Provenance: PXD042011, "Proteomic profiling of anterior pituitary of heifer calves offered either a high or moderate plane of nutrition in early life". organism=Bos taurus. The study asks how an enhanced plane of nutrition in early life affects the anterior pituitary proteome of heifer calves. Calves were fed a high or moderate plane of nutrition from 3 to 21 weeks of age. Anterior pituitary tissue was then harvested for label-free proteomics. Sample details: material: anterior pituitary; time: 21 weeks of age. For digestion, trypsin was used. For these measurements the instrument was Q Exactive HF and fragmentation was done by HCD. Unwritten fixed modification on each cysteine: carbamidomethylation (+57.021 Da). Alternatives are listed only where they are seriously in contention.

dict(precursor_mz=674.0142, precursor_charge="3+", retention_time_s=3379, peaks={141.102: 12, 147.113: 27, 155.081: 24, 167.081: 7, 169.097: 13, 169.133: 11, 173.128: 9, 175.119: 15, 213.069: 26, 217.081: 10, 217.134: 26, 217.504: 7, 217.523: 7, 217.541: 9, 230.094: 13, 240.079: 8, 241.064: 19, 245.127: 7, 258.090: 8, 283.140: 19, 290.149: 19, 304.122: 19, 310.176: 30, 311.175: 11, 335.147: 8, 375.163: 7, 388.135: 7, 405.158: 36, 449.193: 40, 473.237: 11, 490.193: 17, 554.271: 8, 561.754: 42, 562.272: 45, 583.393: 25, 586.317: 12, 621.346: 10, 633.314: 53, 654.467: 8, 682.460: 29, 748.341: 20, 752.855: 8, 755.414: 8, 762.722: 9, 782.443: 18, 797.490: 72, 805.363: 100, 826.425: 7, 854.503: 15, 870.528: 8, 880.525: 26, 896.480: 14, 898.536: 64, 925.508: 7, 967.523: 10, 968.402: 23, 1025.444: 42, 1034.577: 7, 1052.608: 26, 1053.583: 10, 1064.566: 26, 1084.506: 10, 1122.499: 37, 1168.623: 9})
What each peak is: 155.081 [int. PG]; 175.119 [y1]; 217.081 [int. DT]; 335.147 [y2]; 449.193 [y3]; 490.193 [int. PGYGD]; 561.754 [y10^2]; 562.272 [y4]; 583.393 [b5]; 633.314 [y5]; 654.467 [a6]; 682.460 [b6]; 748.341 [y6]; 797.490 [b7]; 805.363 [y7]; 880.525 [b8-18]; 898.536 [b8]; 1025.444 [y9]; 1052.608 [b10]; 1122.499 [y10]
Peptide: LRLTVVDTPGYGDAINCR, probability 99%
Modified residues: only the fixed ones
Calculated mass: 2019.0208 Da
Precursor mass error: +0.0 ppm
Source protein: Septin-2 (SEPTIN2, Q2NKY7)
Residues: 95-112
Taxon: Bos taurus
Measured neutral mass: 2019.021 Da
Residues whose order the peaks leave open: L1-V5